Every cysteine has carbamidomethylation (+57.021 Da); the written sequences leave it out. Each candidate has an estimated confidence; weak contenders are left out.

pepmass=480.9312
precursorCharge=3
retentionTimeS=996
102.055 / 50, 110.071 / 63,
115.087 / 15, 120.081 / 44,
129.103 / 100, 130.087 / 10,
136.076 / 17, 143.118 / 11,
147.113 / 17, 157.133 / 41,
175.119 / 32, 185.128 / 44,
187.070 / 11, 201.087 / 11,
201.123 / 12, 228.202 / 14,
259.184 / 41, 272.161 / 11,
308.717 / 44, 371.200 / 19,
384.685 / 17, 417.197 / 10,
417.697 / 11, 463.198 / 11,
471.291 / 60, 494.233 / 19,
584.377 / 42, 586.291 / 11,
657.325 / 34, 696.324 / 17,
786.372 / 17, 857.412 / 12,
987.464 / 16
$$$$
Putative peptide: KSLAALAEANTHSK
Confidence: confident
Calculated monoisotopic mass: 1439.7732 Da; Cleavages seen: 7 of 13; Protein: PHB granule-associated protein, phasin2 (CCNA_02242, A0A0H3CBK2); Protein's organism: Caulobacter vibrioides; Observed mass: 1439.772 Da; Cleavage: one end was not made by the enzyme; Stretches of unproven order: K1-A5, N10-T11, H12-S13
What each peak is: 102.055 is imm. E, 110.071 is imm. H, 129.103 is y1-H2O, 130.087 is y1-NH3, 147.113 is y1, 272.161 is internal-SLA, 371.200 is y3, 384.685 is y7-H2O²⁺, 471.291 is b5, 584.377 is b6, 586.291 is y5, 657.325 is y6, 786.372 is y7, 857.412 is y8

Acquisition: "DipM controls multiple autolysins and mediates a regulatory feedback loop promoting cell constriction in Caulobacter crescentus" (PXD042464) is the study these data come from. The sample material stems from Caulobacter vibrioides. Sample conditions: strain: NA1000 derivative; material: cells; extract: anti-FLAG co-immunoprecipitation after formaldehyde crosslinking. Cleavage enzyme: trypsin. Spectra from Q Exactive Plus, fragmentation method HCD.